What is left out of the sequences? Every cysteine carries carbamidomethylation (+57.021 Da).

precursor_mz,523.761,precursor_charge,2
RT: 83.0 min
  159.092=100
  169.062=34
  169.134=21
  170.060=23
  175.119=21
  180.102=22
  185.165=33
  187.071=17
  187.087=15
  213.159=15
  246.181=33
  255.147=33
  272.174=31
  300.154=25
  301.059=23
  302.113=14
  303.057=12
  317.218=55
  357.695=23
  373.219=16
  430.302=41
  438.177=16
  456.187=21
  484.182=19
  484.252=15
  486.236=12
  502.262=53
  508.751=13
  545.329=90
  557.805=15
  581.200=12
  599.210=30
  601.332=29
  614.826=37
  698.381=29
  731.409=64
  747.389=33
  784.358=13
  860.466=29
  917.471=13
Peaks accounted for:
m/z 246.181: y2
m/z 317.218: y3
m/z 430.302: y4
m/z 545.329: y5
m/z 731.409: y6
m/z 917.471: y8
m/z 187.071: b2
m/z 357.695: y6-NH3++
m/z 169.062: b2-H2O
m/z 484.182: b4-H2O
m/z 599.210: b5-H2O
m/z 300.154: int. DIA
m/z 302.113: int. WD
m/z 486.236: int. WDIA
m/z 159.092: immonium W
Putative peptide: EGEWDIAVK
Confidence: 99%
Modified residues: none
Formula: C47H71N11O16
Backbone bonds with an ion: 7 of 8
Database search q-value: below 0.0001
Source protein: 5-methylthioadenosine/S-adenosylhomocysteine deaminase (mtaD, O66851)
Organism: Aquifex aeolicus
Neutral mass: 1045.507 Da
Residues the ladder does not order: V8-K9

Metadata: Sampled organism(s): Aquifex aeolicus. Recorded for this sample: strain: VF5; material: cells; medium: SME mineral medium with thiosulfate under H2/CO2; time: late exponential phase; extract: total protein extract (5% SDS), S-Trap digestion. Digestion was done with trypsin. Fragmentation by HCD; spectra measured on Q Exactive.